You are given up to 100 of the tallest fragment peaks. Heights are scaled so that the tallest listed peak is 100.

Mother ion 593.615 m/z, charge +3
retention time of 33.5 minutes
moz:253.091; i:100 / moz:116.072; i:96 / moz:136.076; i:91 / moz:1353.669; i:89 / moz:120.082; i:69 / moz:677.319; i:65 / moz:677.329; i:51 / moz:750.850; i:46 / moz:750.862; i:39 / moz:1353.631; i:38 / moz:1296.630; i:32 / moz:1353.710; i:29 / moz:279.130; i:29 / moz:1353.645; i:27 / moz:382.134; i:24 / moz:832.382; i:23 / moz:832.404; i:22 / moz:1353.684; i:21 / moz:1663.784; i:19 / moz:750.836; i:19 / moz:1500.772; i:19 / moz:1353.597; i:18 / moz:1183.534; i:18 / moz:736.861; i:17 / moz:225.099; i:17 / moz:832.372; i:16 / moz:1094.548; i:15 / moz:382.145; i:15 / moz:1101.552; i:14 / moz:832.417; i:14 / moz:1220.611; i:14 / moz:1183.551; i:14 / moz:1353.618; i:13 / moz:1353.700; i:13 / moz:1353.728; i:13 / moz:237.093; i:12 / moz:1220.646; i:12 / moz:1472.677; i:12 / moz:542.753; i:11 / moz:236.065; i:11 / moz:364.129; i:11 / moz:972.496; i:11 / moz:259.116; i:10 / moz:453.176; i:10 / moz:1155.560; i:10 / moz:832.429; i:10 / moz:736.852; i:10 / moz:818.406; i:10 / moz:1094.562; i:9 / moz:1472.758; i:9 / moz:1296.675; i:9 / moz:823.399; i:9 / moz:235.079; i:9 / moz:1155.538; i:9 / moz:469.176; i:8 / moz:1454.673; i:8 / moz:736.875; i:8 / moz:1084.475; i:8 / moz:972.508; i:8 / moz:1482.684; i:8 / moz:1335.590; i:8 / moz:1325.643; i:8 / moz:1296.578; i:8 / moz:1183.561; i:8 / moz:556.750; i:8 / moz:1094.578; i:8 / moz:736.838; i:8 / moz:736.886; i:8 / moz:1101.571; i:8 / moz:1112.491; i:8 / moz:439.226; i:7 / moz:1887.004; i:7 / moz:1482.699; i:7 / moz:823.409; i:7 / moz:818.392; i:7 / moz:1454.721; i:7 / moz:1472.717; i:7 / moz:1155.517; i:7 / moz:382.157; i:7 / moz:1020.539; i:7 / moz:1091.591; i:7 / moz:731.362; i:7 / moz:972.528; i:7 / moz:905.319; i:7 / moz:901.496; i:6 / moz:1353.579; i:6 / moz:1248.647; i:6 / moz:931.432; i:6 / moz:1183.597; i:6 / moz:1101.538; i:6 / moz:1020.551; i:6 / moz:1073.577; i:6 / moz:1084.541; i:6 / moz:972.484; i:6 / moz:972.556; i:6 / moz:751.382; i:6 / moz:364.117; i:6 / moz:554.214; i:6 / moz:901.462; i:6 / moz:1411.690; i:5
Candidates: {"DHEATLRCWALGFYP": "98%"}
Molecular formula: C82H115N21O22S
Share of listed intensity explained: 47%
Bonds covered: 12 of 14
Marked peaks: 116.072 = y1; 279.130 = y2; 832.404 = y14²⁺; 253.091 = b2; 382.134 = b3; 453.176 = b4; 554.214 = b5; 823.409 = b7; 1112.491 = b9; 556.750 = b9²⁺; 1183.534 = b10; 1296.630 = b11; 1353.631 = b12; 677.319 = b12²⁺; 750.862 = b13²⁺; 1663.784 = b14; 832.382 = b14²⁺; 235.079 = b2-H2O; 364.129 = b3-H2O; 1335.590 = b12-H2O; 1482.699 = b13-H2O; 823.399 = b14-H2O²⁺; 225.099 = a2; 1155.538 = a10; 1325.643 = a12; 120.082 = imm. F; 136.076 = imm. Y

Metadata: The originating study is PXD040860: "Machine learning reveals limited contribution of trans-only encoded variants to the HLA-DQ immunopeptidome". The sample under study is from Homo sapiens. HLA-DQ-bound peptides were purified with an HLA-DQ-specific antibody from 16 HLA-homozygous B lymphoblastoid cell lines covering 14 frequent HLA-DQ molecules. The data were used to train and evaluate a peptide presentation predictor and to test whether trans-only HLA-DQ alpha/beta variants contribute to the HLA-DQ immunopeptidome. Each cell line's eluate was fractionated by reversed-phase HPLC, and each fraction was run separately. HLA-DQ affinity purification with SPVL3 antibody from cell pellets, acid elution, offline C18 RP-HPLC fractionation at pH 2 (2-min fractions), with iRT peptides added; nanoLC C18 gradient, TripleTOF 5600, positive mode IDA with CID. Recorded for this sample: run type: fraction series; strain: IHW09004; material: HLA-homozygous B lymphoblastoid cells; medium: RPMI with 15% fetal bovine serum and sodium pyruvate; extract: HLA-DQ-bound peptides (SPVL3 antibody affinity eluate); fraction: RP-HPLC fraction 26. Data were acquired on peptides that had not been treated with a protease. Source instrument: TripleTOF 5600.